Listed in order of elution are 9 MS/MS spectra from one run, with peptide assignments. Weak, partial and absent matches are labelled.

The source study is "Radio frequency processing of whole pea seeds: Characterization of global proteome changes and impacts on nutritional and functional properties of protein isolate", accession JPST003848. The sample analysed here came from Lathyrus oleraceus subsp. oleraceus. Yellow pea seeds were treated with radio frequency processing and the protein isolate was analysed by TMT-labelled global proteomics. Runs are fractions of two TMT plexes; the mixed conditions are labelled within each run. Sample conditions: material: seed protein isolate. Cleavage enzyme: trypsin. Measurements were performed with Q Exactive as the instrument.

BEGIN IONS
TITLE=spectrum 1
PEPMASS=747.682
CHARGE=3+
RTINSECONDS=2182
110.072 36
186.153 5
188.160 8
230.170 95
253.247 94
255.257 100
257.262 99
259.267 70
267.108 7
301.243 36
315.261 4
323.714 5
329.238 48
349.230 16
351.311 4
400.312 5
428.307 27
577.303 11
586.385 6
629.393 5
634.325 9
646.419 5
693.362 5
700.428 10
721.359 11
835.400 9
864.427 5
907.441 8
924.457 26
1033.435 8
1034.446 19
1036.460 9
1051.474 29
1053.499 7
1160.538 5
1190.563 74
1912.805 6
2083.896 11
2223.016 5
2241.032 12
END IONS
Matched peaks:
  110.072 Imm-H
  230.170 cleaved tag
  267.108 int HE
  301.243 a1
  323.714 y3++
  329.238 b1
  400.312 a2
  428.307 b2
  577.303 b3
  629.393 y3-NH3
  634.325 b4
  646.419 y3
  693.362 a5
  721.359 b5
  835.400 b6
  907.441 y5-NH3
  924.457 y5
  1034.446 b8-NH3
  1051.474 b8
  1053.499 y6
  1190.563 y7
  1912.805 y14
  2241.032 precursor
Leading candidate: [+229.1629]-VVC[+45.9877]GSNTDHEC[+45.9877]ENK[+229.1629]R
Match confidence: 0.90
Organism: Pisum sativum | Neutral mass: 2240.024 Da

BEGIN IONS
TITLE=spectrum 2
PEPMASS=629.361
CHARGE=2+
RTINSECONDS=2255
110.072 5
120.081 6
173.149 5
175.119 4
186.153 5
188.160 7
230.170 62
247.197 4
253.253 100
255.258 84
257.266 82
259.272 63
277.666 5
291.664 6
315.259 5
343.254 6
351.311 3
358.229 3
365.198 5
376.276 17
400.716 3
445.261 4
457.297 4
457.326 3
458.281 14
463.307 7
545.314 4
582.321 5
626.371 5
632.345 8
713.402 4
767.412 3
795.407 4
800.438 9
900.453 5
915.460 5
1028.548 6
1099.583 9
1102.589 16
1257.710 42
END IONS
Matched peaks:
  230.170 cleaved tag
  315.259 a1
  343.254 b1
  376.276 y1
  458.281 b2
  463.307 y2
  545.314 b3
  626.371 y3
  632.345 b4
  713.402 y4
  767.412 a5
  795.407 b5
  800.438 y5
  915.460 y6
  1257.710 precursor
Leading candidate: (tmt)-LDSSYSK(tmt)
Match confidence: 0.90
Modified residues: a TMT 6/10/11-plex tag on the N-terminus and a TMT 6/10/11-plex tag on K7 | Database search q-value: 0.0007 | Organism: Pisum sativum | Neutral mass: 1256.707 Da

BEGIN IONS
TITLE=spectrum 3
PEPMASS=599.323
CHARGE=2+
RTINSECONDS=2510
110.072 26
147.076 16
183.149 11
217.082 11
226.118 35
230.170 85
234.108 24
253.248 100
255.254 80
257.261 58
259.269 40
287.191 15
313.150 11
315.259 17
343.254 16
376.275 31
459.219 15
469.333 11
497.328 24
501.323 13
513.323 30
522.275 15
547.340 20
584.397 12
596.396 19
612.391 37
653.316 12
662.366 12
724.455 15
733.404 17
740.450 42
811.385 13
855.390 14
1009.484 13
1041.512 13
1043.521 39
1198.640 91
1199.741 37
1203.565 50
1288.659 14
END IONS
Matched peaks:
  230.170 cleaved tag
  315.259 a1
  343.254 b1
  376.275 y1
  501.323 b3
  855.390 y6
Leading candidate: [+229.1629]-ITGGC[+45.9877]DK[+229.1629]
Match confidence: 0.90
Neutral mass: 1196.631 Da

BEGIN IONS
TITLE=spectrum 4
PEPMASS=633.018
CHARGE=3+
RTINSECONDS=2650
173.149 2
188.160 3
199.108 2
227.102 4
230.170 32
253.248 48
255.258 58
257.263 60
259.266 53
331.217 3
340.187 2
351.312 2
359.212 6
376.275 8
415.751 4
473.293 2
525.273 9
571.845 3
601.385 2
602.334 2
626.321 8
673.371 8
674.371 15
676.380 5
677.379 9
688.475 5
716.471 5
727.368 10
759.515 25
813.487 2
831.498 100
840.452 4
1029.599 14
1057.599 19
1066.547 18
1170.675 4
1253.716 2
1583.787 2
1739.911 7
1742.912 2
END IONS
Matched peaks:
  230.170 cleaved tag
  331.217 a1
  340.187 int PEL
  359.212 b1
  376.275 y1
  525.273 y2
  626.321 y3
  688.475 a2
  716.471 b2
  727.368 y4
  813.487 b3-H2O
  831.498 b3
  840.452 y5
  1029.599 a5
  1057.599 b5
  1066.547 y7
  1170.675 b6
  1253.716 b7-H2O
Leading candidate: [+229.1629]-EK[+229.1629]DPELTTC[+45.9877]K[+229.1629]
Match confidence: 0.90
Organism: Pisum sativum | Neutral mass: 1896.032 Da

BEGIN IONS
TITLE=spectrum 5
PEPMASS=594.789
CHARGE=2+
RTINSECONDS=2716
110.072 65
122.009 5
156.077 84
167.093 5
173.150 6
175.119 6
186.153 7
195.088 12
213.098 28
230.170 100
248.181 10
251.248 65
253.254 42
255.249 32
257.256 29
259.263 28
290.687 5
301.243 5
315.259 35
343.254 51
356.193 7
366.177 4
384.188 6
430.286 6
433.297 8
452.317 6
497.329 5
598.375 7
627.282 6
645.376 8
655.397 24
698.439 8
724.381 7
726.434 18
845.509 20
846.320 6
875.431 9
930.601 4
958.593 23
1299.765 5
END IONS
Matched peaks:
  110.072 Imm-H
  156.077 y1
  195.088 y2-H2O
  213.098 y2
  230.170 cleaved tag
  315.259 a1
  343.254 b1
  384.188 int PGTGA
  497.329 b3
  598.375 b4
  655.397 b5
  698.439 a6
  726.434 b6
  846.320 y9
  875.431 b7
Leading candidate: [+229.1629]-LPGTGAC[+45.9877]TGH
Match confidence: 0.90
Organism: Pisum sativum | Neutral mass: 1187.563 Da

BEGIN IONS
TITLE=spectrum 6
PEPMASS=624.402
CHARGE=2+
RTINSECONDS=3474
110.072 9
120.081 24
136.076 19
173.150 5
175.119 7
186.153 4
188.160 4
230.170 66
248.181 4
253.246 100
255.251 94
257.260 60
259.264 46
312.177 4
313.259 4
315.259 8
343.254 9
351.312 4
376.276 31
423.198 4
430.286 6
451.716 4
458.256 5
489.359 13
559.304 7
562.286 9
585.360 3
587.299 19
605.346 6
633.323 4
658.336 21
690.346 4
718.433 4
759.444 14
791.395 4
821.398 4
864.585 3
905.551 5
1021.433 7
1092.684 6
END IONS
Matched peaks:
  230.170 cleaved tag
  315.259 a1
  343.254 b1
  376.276 y1
  430.286 b2
  489.359 y2
  759.444 b5
  905.551 y6
Leading candidate: (tmt)-LSLTDLK(tmt)
Match confidence: 0.45
Other candidates: (tmt)-LSLTDIK(tmt), 0.45
Neutral mass: 1246.789 Da

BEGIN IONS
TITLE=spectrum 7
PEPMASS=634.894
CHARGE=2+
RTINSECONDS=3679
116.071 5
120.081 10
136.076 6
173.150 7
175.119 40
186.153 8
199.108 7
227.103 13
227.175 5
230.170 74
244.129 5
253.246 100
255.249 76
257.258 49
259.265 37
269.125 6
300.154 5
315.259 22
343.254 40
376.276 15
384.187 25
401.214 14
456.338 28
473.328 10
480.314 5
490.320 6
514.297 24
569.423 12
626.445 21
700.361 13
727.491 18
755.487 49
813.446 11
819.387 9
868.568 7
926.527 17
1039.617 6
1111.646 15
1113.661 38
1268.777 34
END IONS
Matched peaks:
  175.119 y1
  230.170 cleaved tag
  300.154 int LGE
  315.259 a1
  343.254 b1
  384.187 y3-NH3
  401.214 y3
  456.338 b2
  514.297 y4
  569.423 b3
  626.445 b4
  700.361 y6
  727.491 a5
  755.487 b5
  813.446 y7
  868.568 b6
  926.527 y8
  1268.777 precursor
Leading candidate: (tmt)-LLLGEIPER
Match confidence: 0.99
Modified residues: a TMT 6/10/11-plex tag on the N-terminus | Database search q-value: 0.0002 | Neutral mass: 1267.773 Da

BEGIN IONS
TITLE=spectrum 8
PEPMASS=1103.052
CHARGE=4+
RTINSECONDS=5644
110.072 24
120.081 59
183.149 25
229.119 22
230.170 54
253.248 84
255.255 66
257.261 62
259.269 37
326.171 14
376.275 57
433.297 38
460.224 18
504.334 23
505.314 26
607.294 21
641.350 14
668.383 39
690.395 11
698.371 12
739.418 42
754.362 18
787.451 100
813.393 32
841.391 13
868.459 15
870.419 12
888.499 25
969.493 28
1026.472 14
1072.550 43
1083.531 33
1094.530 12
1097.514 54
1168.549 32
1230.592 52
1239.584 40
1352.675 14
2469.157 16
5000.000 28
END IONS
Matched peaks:
  110.072 Imm-H
  120.081 Imm-F
  230.170 cleaved tag
  326.171 int PID
  376.275 y1
  460.224 b2
  505.314 y2
  607.294 b3
  668.383 y3
  739.418 y4
  754.362 b4
  813.393 a5
  841.391 b5
  868.459 y5
  1026.472 b7
  1072.550 y7
  1097.514 b8
  1168.549 b9
  1239.584 b10
  1352.675 b11
Leading candidate: (tmt)-DDFFSGQAAALAGGTTM(ox)HIDFAIPIDGSLTAGFEAYEK(tmt)
Match confidence: 0.90
Modified residues: a TMT 6/10/11-plex tag on the N-terminus, oxidation on M17 and a TMT 6/10/11-plex tag on K38 | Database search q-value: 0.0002 | Neutral mass: 4408.179 Da

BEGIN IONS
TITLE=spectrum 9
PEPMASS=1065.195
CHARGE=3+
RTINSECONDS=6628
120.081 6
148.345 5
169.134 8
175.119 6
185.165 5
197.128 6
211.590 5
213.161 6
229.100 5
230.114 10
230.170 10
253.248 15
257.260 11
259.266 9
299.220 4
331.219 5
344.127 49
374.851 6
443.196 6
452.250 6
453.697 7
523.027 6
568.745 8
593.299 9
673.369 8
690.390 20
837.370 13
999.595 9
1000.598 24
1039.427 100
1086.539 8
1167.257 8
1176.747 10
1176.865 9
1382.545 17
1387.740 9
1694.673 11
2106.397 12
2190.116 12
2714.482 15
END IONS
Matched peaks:
  120.081 Imm-F
  169.134 int PV-CO
  175.119 y1
  185.165 int VL-CO
  197.128 int PV
  213.161 int VL
  229.100 int PM
  230.170 cleaved tag
  331.219 b1
  344.127 int DPM
  443.196 int PMDV
  593.299 b3
  673.369 y6-NH3
  690.390 y6
  837.370 b5
  999.595 y9
  1039.427 b7
  1382.545 b10
  1387.740 y12
Leading candidate: [+229.1629]-TIC[+45.9877]EDSDPMDVLVLMQEPVLPGTFLR
Match confidence: 0.90
Organism: Pisum sativum | Neutral mass: 3192.563 Da